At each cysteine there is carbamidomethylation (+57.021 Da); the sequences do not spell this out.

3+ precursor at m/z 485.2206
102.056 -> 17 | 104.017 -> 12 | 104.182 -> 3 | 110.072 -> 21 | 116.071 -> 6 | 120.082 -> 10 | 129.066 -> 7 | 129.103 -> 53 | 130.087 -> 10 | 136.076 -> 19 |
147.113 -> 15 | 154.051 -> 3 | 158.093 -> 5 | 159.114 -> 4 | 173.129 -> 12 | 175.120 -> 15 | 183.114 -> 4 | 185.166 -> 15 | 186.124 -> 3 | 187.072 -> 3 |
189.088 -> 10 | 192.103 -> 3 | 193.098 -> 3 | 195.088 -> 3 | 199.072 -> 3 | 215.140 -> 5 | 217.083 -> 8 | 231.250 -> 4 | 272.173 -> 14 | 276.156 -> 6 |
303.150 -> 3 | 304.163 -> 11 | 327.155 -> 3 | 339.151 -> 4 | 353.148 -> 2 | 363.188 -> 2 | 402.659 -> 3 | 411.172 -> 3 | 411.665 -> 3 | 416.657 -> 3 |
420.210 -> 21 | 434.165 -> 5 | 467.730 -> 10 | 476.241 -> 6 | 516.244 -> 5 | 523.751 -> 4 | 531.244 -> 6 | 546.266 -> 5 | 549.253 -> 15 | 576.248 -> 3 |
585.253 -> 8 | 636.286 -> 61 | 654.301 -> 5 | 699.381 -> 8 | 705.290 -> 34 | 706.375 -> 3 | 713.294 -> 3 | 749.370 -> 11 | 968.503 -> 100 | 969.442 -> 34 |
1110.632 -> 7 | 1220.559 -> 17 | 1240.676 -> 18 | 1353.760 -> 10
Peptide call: CK[Methyl]ESGELSEGSEK (0.80); alternatively CKE[Methyl]SGELSEGSEK (0.05)
Protein match: Proliferation marker protein Ki-67 (Mki67, E9PVX6) | Residues: 868-880 | Organism: Mus musculus | Observed mass: 1452.640 Da
Labelled peaks for the leading candidate: imm(E) at 102.056, y1-H2O at 129.103, y1-NH3 at 130.087, y1 at 147.113, y2 at 276.156, b2 at 303.150, b6^2+ at 353.148, y3 at 363.188, y4 at 420.210, y5-H2O at 531.244, y5 at 549.253, b5 at 576.248, y6 at 636.286, b6 at 705.290, y7 at 749.370

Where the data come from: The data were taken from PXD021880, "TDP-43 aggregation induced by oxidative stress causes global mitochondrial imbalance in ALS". The sample is from Mus musculus. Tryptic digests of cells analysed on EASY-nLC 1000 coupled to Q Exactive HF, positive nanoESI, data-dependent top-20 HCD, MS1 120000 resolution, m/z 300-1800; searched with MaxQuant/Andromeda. Proteolysis: trypsin. Spectra from Q Exactive HF. Note that fragments of known charge are reported as if singly charged.